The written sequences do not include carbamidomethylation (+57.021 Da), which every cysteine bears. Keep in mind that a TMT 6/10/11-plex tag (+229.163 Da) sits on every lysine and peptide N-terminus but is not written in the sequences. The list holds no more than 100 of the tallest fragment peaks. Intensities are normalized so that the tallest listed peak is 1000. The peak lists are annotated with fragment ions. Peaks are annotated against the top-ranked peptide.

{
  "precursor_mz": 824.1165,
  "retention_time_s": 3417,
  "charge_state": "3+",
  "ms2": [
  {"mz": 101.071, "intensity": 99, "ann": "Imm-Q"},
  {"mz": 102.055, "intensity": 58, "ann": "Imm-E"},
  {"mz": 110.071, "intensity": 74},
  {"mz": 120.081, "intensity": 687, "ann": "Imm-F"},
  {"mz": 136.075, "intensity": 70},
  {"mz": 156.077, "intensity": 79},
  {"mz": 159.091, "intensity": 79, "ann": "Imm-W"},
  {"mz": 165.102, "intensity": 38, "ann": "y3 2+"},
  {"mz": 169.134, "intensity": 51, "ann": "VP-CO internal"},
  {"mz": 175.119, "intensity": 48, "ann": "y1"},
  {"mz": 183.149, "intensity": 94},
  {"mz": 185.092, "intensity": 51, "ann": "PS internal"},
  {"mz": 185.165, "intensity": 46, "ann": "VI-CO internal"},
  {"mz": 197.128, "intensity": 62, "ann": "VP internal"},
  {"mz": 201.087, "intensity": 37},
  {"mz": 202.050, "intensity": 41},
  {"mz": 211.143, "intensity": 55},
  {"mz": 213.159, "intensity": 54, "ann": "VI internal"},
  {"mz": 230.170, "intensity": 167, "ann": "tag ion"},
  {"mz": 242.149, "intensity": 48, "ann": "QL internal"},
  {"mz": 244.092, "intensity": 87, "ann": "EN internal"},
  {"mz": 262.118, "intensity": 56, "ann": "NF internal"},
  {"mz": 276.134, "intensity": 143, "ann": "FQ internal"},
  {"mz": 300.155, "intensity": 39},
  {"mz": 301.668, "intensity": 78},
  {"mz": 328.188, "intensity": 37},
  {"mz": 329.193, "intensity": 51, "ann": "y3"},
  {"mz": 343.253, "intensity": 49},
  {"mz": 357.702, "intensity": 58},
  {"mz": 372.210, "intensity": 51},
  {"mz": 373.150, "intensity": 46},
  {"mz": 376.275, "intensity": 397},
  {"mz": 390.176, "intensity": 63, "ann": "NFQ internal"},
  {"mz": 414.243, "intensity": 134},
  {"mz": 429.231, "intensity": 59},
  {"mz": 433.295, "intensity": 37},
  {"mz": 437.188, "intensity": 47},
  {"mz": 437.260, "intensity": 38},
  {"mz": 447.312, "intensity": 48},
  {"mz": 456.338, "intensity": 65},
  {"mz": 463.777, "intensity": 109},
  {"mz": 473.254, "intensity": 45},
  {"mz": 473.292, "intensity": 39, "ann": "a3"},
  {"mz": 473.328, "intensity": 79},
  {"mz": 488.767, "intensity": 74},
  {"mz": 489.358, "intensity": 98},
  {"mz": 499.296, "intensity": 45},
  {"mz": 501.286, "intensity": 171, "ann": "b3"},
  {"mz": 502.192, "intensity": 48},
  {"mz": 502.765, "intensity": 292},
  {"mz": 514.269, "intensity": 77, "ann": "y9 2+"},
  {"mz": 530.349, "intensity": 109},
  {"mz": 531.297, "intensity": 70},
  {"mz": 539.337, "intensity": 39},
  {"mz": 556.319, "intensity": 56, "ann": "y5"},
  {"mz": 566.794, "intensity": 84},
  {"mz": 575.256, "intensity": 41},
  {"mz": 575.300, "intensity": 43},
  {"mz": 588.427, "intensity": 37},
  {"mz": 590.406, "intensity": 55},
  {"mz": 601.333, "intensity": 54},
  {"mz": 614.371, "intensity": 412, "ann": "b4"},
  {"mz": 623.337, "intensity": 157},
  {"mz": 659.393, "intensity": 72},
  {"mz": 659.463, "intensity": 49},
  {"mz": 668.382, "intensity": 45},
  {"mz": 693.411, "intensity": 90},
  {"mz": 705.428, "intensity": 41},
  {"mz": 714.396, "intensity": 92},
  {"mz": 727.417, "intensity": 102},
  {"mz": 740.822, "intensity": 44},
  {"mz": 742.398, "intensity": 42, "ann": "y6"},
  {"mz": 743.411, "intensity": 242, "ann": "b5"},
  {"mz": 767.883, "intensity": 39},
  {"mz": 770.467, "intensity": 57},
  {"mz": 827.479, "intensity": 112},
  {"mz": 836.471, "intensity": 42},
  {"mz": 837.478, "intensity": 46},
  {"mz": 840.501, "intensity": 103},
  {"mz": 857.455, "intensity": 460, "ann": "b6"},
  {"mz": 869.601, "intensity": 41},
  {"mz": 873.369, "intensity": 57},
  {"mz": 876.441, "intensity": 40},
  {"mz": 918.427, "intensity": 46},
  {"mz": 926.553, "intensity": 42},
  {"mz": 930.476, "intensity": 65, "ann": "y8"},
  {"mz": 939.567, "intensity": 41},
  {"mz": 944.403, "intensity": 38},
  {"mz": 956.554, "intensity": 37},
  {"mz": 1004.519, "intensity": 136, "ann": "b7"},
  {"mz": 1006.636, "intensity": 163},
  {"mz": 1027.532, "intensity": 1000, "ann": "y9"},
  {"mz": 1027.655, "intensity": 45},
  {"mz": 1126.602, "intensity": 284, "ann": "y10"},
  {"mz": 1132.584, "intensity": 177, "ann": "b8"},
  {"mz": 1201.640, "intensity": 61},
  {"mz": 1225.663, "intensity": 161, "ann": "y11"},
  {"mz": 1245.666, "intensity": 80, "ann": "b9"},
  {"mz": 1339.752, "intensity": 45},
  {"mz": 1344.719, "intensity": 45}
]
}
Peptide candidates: {"DGVIENFQLVVPSTWNLGPR": "99%"}
Mods: only the fixed ones
Intensity explained: 53%
Bonds covered: 14 of 19
Source protein: Periplasmic [NiFe] hydrogenase large subunit (DQK91_07035, A0A6P1ZIP9)
Protein positions: 477-496
Taxon: Oceanidesulfovibrio marinus
Measured neutral mass: 2469.328 Da
Order not shown by the fragments: D1-V3, S13-T14, N16-L17, G18-P19

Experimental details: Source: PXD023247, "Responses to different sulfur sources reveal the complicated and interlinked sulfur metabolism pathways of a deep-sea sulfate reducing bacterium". The specimen is from Oceanidesulfovibrio marinus. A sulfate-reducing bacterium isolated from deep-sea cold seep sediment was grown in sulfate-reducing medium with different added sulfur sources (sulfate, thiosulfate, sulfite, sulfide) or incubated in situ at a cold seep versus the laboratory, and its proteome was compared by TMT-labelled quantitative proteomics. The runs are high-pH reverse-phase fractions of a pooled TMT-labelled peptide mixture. Conditions of this sample: run type: fraction series; strain: CS1; material: cells. Protease: trypsin. Setup: Q Exactive Plus, HCD.